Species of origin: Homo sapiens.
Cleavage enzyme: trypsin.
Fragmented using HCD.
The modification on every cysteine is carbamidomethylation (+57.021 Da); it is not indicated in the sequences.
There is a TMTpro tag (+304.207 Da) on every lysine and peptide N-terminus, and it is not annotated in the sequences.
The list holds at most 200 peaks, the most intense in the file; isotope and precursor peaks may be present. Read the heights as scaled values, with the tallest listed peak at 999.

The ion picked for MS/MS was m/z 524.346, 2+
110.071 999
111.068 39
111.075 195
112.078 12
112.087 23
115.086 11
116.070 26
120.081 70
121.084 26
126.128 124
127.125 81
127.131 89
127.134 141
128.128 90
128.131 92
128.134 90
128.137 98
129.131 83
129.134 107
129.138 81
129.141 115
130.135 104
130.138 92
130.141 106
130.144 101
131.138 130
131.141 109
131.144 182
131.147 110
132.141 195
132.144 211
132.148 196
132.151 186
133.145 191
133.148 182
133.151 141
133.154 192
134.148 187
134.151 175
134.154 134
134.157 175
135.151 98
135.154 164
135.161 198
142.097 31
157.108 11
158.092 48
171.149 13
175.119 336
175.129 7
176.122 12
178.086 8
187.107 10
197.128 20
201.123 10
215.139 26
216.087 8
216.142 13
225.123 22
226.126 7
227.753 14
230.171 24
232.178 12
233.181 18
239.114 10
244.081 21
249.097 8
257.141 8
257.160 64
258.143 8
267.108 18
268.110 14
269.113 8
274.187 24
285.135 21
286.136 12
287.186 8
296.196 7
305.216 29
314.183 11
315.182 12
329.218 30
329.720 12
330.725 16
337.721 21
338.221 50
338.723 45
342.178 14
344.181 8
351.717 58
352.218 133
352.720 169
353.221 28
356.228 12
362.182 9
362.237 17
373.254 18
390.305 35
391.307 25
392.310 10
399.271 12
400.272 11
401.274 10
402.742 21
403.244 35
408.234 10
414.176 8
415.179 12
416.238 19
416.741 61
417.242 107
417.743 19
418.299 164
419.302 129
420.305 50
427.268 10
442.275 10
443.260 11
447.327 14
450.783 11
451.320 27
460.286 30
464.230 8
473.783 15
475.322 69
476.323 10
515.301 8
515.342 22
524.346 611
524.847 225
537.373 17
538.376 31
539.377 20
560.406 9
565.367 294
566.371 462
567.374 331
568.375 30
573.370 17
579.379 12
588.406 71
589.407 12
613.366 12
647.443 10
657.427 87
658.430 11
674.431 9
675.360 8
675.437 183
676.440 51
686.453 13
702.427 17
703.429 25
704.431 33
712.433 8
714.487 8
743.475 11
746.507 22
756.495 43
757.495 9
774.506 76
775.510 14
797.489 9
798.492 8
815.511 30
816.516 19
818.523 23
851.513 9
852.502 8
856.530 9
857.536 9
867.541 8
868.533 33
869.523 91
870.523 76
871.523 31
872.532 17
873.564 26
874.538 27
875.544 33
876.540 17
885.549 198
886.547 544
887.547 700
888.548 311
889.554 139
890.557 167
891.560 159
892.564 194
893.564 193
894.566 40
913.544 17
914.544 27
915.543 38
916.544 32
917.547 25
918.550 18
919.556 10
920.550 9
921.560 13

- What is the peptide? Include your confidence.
  GLLSVVR
Chance of being right: 99%

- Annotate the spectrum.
  112.09 immonium R-NH3; 126.13 reporter; 127.13 reporter; 127.13 reporter; 127.13 reporter; 128.13 reporter; 128.13 reporter; 128.13 reporter; 128.14 reporter; 129.13 reporter; 129.13 reporter; 129.14 reporter; 129.14 reporter; 130.14 reporter; 130.14 reporter; 130.14 reporter; 130.14 reporter; 131.14 reporter; 131.14 reporter; 131.14 reporter; 131.15 reporter; 132.14 reporter; 132.14 reporter; 132.15 reporter; 132.15 reporter; 133.15 reporter; 133.15 reporter; 133.15 reporter; 133.15 reporter; 134.15 reporter; 134.15 reporter; 134.15 reporter; 134.16 reporter; 135.15 reporter; 135.15 reporter; 135.16 reporter; 157.11 y1-H2O; 158.09 y1-NH3; 175.12 y1; 176.12 y1 isotope; 257.16 y2-NH3; 274.19 y2; 287.19 y5^2; 305.22 intact tag; 356.23 y3-NH3; 362.24 b1; 373.25 y3; 442.28 y4-H2O; 443.26 y4-NH3; 447.33 a2; 460.29 y4; 475.32 b2; 476.32 b2 isotope; 515.34 precursor-H2O^2; 524.35 precursor^2; 524.85 precursor^2 isotope; 560.41 a3; 573.37 y5; 588.41 b3; 589.41 b3 isotope; 647.44 a4; 657.43 b4-H2O; 658.43 b4-H2O isotope; 675.44 b4; 676.44 b4 isotope; 686.45 y6; 746.51 a5; 756.50 b5-H2O; 757.50 b5-H2O isotope; 774.51 b5; 775.51 b5 isotope; 873.56 b6

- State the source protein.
  Neurobeachin-like protein 2 (NBEAL2, Q6ZNJ1), residues 228 to 234.

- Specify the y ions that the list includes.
  y1, y2, y3, y4, y5 and y6.